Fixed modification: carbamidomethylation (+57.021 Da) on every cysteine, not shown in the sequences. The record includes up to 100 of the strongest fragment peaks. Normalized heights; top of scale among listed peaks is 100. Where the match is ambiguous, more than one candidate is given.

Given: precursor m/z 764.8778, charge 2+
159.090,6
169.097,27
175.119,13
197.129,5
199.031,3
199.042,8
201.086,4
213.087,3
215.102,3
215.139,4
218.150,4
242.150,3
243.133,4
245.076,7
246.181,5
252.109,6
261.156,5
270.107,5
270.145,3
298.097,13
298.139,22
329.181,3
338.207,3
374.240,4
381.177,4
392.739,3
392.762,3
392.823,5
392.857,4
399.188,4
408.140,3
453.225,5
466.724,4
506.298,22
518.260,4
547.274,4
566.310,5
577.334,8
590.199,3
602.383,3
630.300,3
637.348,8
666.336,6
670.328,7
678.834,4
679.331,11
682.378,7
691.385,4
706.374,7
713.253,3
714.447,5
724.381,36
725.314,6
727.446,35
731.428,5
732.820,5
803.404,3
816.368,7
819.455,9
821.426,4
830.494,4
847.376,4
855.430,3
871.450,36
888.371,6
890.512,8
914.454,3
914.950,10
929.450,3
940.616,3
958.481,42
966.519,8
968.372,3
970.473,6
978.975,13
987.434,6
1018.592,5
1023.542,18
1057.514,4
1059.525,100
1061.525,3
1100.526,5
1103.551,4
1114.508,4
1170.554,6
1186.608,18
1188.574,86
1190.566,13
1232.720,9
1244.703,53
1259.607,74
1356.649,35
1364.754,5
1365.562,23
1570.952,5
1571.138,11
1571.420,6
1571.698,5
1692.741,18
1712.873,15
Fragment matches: y1 +R (175.119); y3 +MF (453.225); y4 +L (566.310); y5 +A (637.348); y6 +S (724.381); y7 +F (871.450); y8 +S (958.481); y9 +T (1059.525); y10 +E (1188.574); y11 +A (1259.607); y11(2+) (630.300); y12 +P (1356.649); y12(2+) (678.834); b3 +TAP (270.145); y6-18 (706.374); y10-18 (1170.554); y12-17(2+) (670.328); a3 (242.150); internal-AP (169.097); internal-AE (201.086); internal-PAE (298.139); internal-PAET (399.188)
Candidate: TAPAETSFSALMFR
Posterior probability: 0.99
Chemical formula: C68H105N17O21S; Theoretical neutral mass: 1527.7392 Da; Mass error: +1.2 ppm; Source protein: Motility associated factor glycosyltransferase family protein (FUT82_10845, A0A0B7GQG1); Protein positions: 389-402; Order taken from the database: T1-A2, M12-F13
Likely also present: HNMILGHESCGEVVEVGSLVK, charge 3, m/z 765.38; its peaks: y2 (246.181); b2 (252.109); y6 (602.383); b6 (666.336); y7 (731.428); y8 (830.494); b12 (1365.562); b15 (1692.741)

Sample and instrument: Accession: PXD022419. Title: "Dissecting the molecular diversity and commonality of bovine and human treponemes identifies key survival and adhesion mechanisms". The protease here was trypsin. Spectra were acquired on Q Exactive.